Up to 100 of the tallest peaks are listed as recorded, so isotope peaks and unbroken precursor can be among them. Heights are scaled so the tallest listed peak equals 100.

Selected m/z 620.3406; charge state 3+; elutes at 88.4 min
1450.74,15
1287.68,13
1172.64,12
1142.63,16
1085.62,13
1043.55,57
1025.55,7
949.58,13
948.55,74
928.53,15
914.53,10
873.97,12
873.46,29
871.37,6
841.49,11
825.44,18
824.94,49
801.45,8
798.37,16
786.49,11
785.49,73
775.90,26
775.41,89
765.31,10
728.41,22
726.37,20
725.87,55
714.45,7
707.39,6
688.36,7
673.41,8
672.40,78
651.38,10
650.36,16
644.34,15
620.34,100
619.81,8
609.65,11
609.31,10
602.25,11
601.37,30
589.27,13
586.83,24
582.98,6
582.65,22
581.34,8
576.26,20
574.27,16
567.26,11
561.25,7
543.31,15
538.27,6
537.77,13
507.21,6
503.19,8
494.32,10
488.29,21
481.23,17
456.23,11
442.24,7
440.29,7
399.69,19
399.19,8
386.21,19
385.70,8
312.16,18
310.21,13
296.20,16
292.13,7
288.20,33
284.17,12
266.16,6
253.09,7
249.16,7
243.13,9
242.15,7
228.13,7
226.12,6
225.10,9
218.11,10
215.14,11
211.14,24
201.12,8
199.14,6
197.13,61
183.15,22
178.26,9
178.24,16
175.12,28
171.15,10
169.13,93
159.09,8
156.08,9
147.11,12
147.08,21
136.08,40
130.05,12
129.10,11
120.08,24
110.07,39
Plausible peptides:
* LPVVYDSHYLALAELR	firm, 99%
Mods: none | Chemical formula: C87H135N21O24 | Calculated mass: 1857.9989 Da | Mass error: +0.6 ppm | Neutral mass: 1858.000 Da | Residues the ladder does not order: A13-E14
Assignments: 110.07 Imm-H | 136.08 Imm-Y | 169.13 internal-PV-CO | 171.15 internal-VV-CO | 175.12 y1 | 183.15 a2 | 197.13 internal-PV | 199.14 internal-VV | 211.14 b2 | 215.14 internal-EL-CO | 225.10 internal-SH | 243.13 internal-EL | 288.20 y2 | 296.20 internal-PVV | 310.21 b3 | 456.23 b8++ | 488.29 y4 | 503.19 internal-YDSH | 537.77 b9++ | 538.27 b9++ isotope | 543.31 y9++ | 582.65 y15+++ | 582.98 y15+++ isotope | 586.83 y10++ | 601.37 y5 | 620.34 precursor+++ | 644.34 y11++ | 672.40 y6 | 673.41 y6 isotope | 725.87 y12++ | 726.37 y12++ isotope | 775.41 y13++ | 775.90 y13++ isotope | 785.49 y7 | 786.49 y7 isotope | 824.94 y14++ | 825.44 y14++ isotope | 873.46 y15++ | 873.97 y15++ isotope | 948.55 y8 | 1085.62 y9 | 1172.64 y10 | 1287.68 y11 | 1450.74 y12

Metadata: The origin of the sample is Moorella thermoacetica ATCC 39073. Sample details: strain: ATCC 39073. Digestion of the proteins employed trypsin. Run on Orbitrap Fusion Lumos, fragmented with HCD.